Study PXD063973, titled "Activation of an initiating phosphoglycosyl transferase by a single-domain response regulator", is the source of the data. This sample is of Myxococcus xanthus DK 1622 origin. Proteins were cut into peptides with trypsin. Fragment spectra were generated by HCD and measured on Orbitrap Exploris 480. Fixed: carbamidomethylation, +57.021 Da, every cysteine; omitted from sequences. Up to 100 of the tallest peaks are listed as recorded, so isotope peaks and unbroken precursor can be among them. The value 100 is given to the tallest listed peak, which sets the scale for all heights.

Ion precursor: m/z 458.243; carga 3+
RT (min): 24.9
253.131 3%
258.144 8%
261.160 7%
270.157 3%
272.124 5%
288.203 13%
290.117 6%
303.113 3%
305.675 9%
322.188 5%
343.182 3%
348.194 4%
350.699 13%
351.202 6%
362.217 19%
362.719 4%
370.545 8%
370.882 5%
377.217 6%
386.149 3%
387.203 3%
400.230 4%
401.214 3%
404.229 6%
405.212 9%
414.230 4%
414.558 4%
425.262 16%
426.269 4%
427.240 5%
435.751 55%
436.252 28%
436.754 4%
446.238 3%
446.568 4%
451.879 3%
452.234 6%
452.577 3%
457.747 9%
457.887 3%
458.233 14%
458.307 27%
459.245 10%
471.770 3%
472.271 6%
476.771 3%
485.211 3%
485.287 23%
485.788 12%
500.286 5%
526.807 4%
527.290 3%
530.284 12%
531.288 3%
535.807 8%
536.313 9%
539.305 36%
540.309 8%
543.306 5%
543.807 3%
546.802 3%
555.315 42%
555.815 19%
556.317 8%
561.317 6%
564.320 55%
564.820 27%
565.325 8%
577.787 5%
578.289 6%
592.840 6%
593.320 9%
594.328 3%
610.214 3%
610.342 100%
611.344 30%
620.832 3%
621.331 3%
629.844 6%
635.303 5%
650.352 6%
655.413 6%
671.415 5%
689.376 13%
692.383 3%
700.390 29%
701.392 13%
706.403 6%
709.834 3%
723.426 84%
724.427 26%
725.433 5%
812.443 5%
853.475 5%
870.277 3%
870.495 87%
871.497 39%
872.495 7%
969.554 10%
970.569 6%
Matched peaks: 288.203 [y2 +LR]; 425.262 [y3 +H]; 539.305 [y4 +N]; 270.157 [y4++]; 610.342 [y5 +A]; 305.675 [y5++]; 723.426 [y6 +L]; 362.217 [y6++]; 870.495 [y7 +F]; 435.751 [y7++]; 969.554 [y8 +V]; 485.287 [y8++]; 535.807 [y9++ +T]; 564.320 [y10++ +G]; 629.844 [y11++ +M]; 303.113 [b4]; 593.320 [y5-NH3]; 706.403 [y6-NH3]; 853.475 [y7-NH3]; 427.240 [y7-NH3++]; 476.771 [y8-NH3++]; 526.807 [y9-H2O++]; 555.315 [y10-H2O++]; 620.832 [y11-H2O++]; 621.331 [y11-NH3++]; 386.149 [b5-H2O]; 258.144 [int. GTV]; 261.160 [int. FL]; 290.117 [int. MGT]; 348.194 [int. TVF]; 405.212 [int. GTVF]; 446.238 [int. FLAN]; 362.719 [y6++ M+1]; 426.269 [y3 M+1]; 436.252 [y7++ M+1]; 436.754 [y7++ M+2]; 485.788 [y8++ M+1]; 536.313 [y9++ M+1]; 540.309 [y4 M+1]; 555.815 [y10-H2O++ M+1]; 556.317 [y10-H2O++ M+2]; 564.820 [y10++ M+1]; 565.325 [y10++ M+2]; 594.328 [y5-NH3 M+1]; 611.344 [y5 M+1]; 724.427 [y6 M+1]; 725.433 [y6 M+2]; 871.497 [y7 M+1]; 872.495 [y7 M+2]
Call: GGMGTVFLANHLR (confidence 99%)
PTMs: none; Monoisotopic mass: 1371.7081 Da; Intensity explained: 73%; Organism: Myxococcus xanthus; Measured neutral mass: 1371.707 Da